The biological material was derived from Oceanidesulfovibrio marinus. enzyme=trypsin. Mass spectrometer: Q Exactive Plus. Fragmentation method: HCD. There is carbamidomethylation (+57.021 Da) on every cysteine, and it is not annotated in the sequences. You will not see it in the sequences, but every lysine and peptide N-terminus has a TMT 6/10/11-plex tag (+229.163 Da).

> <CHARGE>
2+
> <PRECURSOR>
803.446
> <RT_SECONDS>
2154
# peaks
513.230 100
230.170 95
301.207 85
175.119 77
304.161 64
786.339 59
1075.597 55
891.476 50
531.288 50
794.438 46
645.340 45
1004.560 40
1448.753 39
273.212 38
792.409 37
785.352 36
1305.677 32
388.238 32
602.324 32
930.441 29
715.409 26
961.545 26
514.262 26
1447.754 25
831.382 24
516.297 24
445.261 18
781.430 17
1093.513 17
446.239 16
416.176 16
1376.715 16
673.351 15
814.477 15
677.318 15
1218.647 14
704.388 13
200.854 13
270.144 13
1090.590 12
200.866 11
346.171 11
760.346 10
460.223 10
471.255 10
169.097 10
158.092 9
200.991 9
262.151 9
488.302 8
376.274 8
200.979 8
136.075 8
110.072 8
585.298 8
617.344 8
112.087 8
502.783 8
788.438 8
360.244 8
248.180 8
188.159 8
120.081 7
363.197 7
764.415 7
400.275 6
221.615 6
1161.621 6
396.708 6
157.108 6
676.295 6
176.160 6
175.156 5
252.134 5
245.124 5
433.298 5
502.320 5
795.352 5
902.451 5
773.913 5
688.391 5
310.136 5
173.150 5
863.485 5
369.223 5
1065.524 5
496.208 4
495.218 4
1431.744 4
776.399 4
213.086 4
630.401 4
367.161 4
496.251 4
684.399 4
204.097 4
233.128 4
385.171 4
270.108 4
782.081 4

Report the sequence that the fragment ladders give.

Charge 2+ and m/z 803.446 put the neutral mass of the precursor at 1604.877 Da.

y series, C-terminal residue first, counted from water plus a proton (19.018):
y1 175.119: +156.101 = R
y2 262.151: +87.032 = S
y3 363.197: +101.046 = T
y5 531.288: +168.091 = a gap that fits A + P (order open)
y6 602.324: +71.036 = A
y7 715.409: +113.085 = L/I
y8 814.477: +99.068 = V
y9 961.545: +147.068 = F
y10 1090.590: +129.045 = E
y11 1161.621: +71.031 = A
y12 1218.647: +57.026 = G
y13 1305.677: +87.030 = S
How far from the last y ion to MH+? 300.21 = A with the terminal +229.16

b series, reading in from the N-terminus, initial value a proton (1.007):
b1 301.207: +300.200 = A with the terminal +229.16
b2 388.238: +87.031 = S
b3 445.261: +57.023 = G
b4 516.297: +71.036 = A
b5 645.340: +129.043 = E
b6 792.409: +147.069 = F
b7 891.476: +99.067 = V
b8 1004.560: +113.084 = L/I
b9 1075.597: +71.037 = A

Partial sequence: ASGAEFVLA[gap 168.091]TSR. Leu and Ile weigh the same, so both are written L.

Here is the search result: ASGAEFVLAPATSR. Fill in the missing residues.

168.091: PA, 168.090 by calculation
Total: 1604.873 Da calculated, 1604.877 Da from the precursor.

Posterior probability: 99%
Assigned peaks: 175.119 = y1, 262.151 = y2, 363.197 = y3, 531.288 = y5, 602.324 = y6, 715.409 = y7, 814.477 = y8, 961.545 = y9, 1090.590 = y10, 1161.621 = y11, 1218.647 = y12, 1305.677 = y13, 301.207 = b1, 388.238 = b2, 445.261 = b3, 516.297 = b4, 645.340 = b5, 792.409 = b6, 891.476 = b7, 1004.560 = b8, 1075.597 = b9, 157.108 = y1-H2O, 158.092 = y1-NH3, 245.124 = y2-NH3, 346.171 = y3-NH3, 514.262 = y5-NH3, 585.298 = y6-NH3, 273.212 = a1, 360.244 = a2, 488.302 = a4, 617.344 = a5, 764.415 = a6, 863.485 = a7, 794.438 = precursor-H2O++, 169.097 = int AP, 252.134 = int PAT-H2O, 270.144 = int PAT, 112.087 = imm R-NH3, 120.081 = imm F, 230.170 = cleaved tag